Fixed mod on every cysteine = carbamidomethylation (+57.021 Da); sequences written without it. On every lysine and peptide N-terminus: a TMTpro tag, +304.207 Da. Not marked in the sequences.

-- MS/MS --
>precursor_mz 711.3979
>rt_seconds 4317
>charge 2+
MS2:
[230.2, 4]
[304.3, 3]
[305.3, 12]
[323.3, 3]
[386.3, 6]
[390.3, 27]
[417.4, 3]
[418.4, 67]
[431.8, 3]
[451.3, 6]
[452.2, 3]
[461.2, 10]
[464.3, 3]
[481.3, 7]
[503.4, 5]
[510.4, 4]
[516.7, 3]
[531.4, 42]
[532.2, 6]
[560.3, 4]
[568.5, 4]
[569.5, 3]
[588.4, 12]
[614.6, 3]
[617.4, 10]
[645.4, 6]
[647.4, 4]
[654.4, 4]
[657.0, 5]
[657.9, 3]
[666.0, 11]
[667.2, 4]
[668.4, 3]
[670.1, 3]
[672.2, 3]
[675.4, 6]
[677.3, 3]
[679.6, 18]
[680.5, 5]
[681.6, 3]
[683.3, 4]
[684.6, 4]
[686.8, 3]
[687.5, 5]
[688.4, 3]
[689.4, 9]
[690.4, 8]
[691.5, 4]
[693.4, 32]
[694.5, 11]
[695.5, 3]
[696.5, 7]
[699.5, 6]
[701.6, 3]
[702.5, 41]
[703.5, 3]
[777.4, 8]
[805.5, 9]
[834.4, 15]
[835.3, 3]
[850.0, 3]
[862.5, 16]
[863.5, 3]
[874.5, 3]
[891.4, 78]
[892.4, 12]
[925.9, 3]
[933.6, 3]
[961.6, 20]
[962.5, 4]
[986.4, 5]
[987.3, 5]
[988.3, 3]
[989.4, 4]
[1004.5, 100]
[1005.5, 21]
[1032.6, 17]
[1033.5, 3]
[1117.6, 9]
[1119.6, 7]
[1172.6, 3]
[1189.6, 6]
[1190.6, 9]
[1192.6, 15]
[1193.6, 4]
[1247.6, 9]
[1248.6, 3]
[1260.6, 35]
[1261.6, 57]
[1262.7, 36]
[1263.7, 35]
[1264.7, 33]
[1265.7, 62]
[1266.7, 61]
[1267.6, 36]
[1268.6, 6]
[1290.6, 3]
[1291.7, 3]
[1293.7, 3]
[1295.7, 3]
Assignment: LLGGCGVASAGR
Confidence in the match: 0.99
PTMs: only the fixed ones
Molecular formula: C53[13C]7H105N17[15N]2O18S
Error: +2.2 ppm
Bonds covered: 11 of 11
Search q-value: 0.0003
Stretches of unproven order: none
Fragment ions: 390.3: a1 or y4 | 418.4: b1 | 461.2: y5 | 503.4: a2 | 531.4: b2 | 532.2: b2 isotope | 588.4: b3 | 617.4: y7 or a4 | 645.4: b4 | 702.5: precursor-H2O(2+) | 777.4: y8 | 805.5: b5 | 834.4: y9 | 835.3: y9 isotope | 862.5: b6 | 863.5: b6 isotope | 874.5: y10-NH3 | 891.4: y10 | 892.4: y10 isotope | 933.6: a7 | 961.6: b7 | 962.5: b7 isotope | 1004.5: y11 | 1005.5: y11 isotope | 1032.6: b8 | 1033.5: b8 isotope | 1119.6: b9 | 1172.6: b10-H2O | 1190.6: b10 | 1247.6: b11 | 1248.6: b11 isotope

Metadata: Taxon: Rattus norvegicus. Sample conditions: strain: Sprague Dawley; material: supraoptic nucleus (neuronal cell bodies); group: treatments mixed within TMT plex: control and 48 h water deprivation; fraction: 12. Protein digestion was performed with trypsin. MS2 spectra: CID, acquired on Orbitrap Fusion Lumos. Low-resolution MS/MS; allow 0.5 m/z on fragment masses.